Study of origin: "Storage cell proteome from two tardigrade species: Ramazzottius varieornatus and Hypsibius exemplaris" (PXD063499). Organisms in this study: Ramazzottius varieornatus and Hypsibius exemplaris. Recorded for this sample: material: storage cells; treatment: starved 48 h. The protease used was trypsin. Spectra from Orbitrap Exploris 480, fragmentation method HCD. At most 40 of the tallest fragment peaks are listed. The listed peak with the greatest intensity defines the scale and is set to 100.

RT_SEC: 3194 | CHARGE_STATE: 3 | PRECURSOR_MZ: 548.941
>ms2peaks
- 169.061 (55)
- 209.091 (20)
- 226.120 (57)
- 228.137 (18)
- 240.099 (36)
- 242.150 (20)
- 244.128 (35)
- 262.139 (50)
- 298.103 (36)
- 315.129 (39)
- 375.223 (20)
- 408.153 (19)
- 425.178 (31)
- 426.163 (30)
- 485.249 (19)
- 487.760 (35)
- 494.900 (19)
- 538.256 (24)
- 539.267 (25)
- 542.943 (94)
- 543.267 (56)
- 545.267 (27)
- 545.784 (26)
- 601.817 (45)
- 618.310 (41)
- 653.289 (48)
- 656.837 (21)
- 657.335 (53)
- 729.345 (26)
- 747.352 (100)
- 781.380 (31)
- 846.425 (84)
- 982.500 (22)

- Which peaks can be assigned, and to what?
  169.06 is b2-NH3, 242.15 is internal QL, 244.13 is y2-H2O, 262.14 is y2, 298.10 is b3-NH3, 315.13 is b3, 375.22 is y3, 425.18 is b4-H2O, 426.16 is b4-NH3, 487.76 is y8^2+, 538.26 is b5-H2O, 542.94 is prec-H2O^3+, 543.27 is prec-NH3^3+, 545.27 is y9^2+, 601.82 is y10^2+, 618.31 is y5, 653.29 is b6-H2O, 656.84 is y11-H2O^2+, 657.34 is y11-NH3^2+, 729.35 is y6-H2O, 747.35 is y6, 781.38 is b7-H2O, 846.43 is y7

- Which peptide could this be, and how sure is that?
  QGEQLDKVEENLDK
Assignment confidence: secure, 99%

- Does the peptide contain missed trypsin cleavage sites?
  1, namely after K7.